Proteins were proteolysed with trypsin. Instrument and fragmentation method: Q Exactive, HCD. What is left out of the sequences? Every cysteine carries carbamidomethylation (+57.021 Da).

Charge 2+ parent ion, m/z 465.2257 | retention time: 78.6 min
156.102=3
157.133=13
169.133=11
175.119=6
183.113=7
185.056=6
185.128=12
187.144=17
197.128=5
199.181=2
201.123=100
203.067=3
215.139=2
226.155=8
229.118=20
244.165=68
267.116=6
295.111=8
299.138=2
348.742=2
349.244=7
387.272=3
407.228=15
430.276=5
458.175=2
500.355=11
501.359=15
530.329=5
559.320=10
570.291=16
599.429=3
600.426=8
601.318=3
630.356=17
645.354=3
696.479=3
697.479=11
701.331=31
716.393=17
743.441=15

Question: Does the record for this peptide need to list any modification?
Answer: No, there is none to report.

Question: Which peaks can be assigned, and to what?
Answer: a2 201.12, y2-H2O 226.16, b2 229.12, y2 244.17, int. MY-CO 267.12, int. MY 295.11, y3 407.23, int. MYY 458.18, y4 570.29, y5 701.33

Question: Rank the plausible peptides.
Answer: DLMYYPK - 99%

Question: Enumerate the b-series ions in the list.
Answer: b2.

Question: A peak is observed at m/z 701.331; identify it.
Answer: m/z 701.331 is y5: the last 5 residues (MYYPK), charge 1+.

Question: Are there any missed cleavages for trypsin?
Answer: There are none.

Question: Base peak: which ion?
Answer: Identity of m/z 201.123: a2 - the first 2 residues (DL), charge 1+, minus CO.